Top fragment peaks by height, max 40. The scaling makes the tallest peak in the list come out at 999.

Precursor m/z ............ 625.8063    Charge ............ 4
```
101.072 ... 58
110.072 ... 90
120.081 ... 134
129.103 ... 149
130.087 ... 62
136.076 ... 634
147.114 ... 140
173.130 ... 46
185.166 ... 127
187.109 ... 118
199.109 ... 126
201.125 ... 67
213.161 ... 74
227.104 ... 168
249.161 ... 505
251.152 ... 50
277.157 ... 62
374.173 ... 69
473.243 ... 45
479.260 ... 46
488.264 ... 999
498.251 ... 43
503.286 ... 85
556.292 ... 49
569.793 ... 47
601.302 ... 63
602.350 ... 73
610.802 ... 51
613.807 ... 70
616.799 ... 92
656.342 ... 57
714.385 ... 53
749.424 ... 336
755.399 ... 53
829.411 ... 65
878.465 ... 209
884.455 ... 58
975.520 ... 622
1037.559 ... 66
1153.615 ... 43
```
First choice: SDELHLDTSYLDVQEVHIDGSK
Certainty: 90%
Modifications: none
Precursor error: +7.8 ppm
Share of listed intensity explained: 26%
Backbone bonds with an ion: 6 of 21
Protein match: Leucine aminopeptidase 2 (LAP2, Q10740)
Organism: Saccharomyces cerevisiae
Residues the ladder does not order: S1-L11, V13-Q14, H17-S21
Ion assignments: 101.072 immonium Q, 110.072 immonium H, 129.103 y1-H2O, 130.087 y1-NH3, 136.076 immonium Y, 147.114 y1, 479.260 internal-LHLD, 498.251 y9-NH3^2+, 556.292 y10^2+, 613.807 y11^2+, 656.342 y6, 755.399 y7, 884.455 y8
Likely interfering peptide: LYPEFVQLDK, 2+, precursor 626.34. Ions: 277.157 b2, 503.286 y4, 602.350 y5, 749.424 y6, 878.465 y7, 975.520 y8

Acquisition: Species of origin: Saccharomyces cerevisiae. The study screens AMPylated (and phosphorylated) proteins in yeast mitochondria from wild-type cells and cells lacking the SelO-family AMPylase Fmp40. Percoll-purified mitochondria from both strains were analysed label-free, alongside Trx3-myc pull-downs from both backgrounds. A role for Atp16 serine 29 modification in ATP synthase coupling was then tested with point mutants. Sample conditions: material: mitochondria; genotype: fmp40 deletion; method: Orbitrap Exploris 480, DDA positive mode. The proteins underwent trypsin digestion. The technique used to fragment the peptides was HCD.